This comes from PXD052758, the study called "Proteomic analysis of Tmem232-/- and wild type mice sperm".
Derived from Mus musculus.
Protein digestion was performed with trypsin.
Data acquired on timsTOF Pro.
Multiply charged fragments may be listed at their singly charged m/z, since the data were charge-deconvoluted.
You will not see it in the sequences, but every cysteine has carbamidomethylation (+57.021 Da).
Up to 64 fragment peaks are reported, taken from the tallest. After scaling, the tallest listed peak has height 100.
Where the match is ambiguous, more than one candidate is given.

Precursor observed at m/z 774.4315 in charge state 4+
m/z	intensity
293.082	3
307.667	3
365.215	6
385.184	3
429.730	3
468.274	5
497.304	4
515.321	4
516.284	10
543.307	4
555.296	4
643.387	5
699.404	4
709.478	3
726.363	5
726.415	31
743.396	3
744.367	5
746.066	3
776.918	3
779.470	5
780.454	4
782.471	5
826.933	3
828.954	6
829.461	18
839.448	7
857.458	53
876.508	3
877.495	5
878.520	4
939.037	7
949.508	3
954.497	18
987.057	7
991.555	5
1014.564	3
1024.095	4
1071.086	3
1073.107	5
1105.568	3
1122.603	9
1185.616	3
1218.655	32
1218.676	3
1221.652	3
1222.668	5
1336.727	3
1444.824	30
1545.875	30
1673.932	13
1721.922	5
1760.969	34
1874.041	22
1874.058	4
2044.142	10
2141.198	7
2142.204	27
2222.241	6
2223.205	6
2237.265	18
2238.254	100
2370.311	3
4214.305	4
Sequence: LPAFSPLMPPAVISQTLLLDNPHKEPIR
Confidence: 0.99
Molecular formula: C143H232N36O38S | Bonds covered: 14 of 27 | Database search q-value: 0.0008 | Order not fixed by the main ion series: L1-S5, P6-L7, D20-N21, P22-R28
Ion assignments:
293.082	3	?
307.667	3	?
365.215	6	int. PPAV
385.184	3	?
429.730	3	?
468.274	5	?
497.304	4	?
515.321	4	?
516.284	10	b5
543.307	4	?
555.296	4	?
643.387	5	?
699.404	4	?
709.478	3	?
726.363	5	?
726.415	31	b7
743.396	3	?
744.367	5	?
746.066	3	?
776.918	3	?
779.470	5	?
780.454	4	?
782.471	5	?
826.933	3	?
828.954	6	y14-NH3^2
829.461	18	a8
839.448	7	b8-H2O
857.458	53	b8
876.508	3	y7
877.495	5	?
878.520	4	?
939.037	7	?
949.508	3	?
954.497	18	b9
987.057	7	y17^2
991.555	5	?
1014.564	3	?
1024.095	4	?
1071.086	3	?
1073.107	5	?
1105.568	3	y9
1122.603	9	b11
1185.616	3	?
1218.655	32	y10
1218.676	3	?
1221.652	3	b12
1222.668	5	?
1336.727	3	?
1444.824	30	y12
1545.875	30	y13
1673.932	13	y14
1721.922	5	?
1760.969	34	y15
1874.041	22	y16
1874.058	4	?
2044.142	10	y18
2141.198	7	y19
2142.204	27	?
2222.241	6	?
2223.205	6	?
2237.265	18	?
2238.254	100	y20
2370.311	3	?
4214.305	4	?